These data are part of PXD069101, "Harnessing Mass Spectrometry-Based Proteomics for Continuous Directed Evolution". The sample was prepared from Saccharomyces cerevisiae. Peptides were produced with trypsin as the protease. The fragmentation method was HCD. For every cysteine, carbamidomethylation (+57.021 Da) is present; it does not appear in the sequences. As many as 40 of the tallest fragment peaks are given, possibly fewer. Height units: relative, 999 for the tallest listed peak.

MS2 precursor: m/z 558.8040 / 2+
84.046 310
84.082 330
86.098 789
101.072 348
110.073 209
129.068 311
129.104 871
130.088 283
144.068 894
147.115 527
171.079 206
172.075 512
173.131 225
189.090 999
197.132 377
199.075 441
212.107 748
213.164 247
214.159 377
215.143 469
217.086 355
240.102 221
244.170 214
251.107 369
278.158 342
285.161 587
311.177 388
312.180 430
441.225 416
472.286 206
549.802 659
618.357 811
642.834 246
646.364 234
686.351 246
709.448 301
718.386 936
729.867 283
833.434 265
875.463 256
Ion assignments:
| m/z | ion |
|---|---|
| 618.357 | y6 |
| 86.098 | imm(L/I) |
| 549.802 | p-H2O++ |
| 147.115 | y1 |
| 214.159 | a2 |
| 101.072 | a1 |
| 84.082 | imm(K-NH3) |
| 84.046 | imm(E-H2O) |
| 130.088 | y1-NH3 |
| 875.463 | y8 |
Top hit: QIEQPSLSSK
Reliability: 0.90
Competing matches: none found
Modified residues: none | Molecular formula: C47H81N13O18 | Explained intensity: 27% | Cleavages seen: 3 of 9 | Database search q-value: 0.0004 | Organism: Saccharomyces cerevisiae | Residues whose order the peaks leave open: Q1-I2, E3-Q4, P5-S9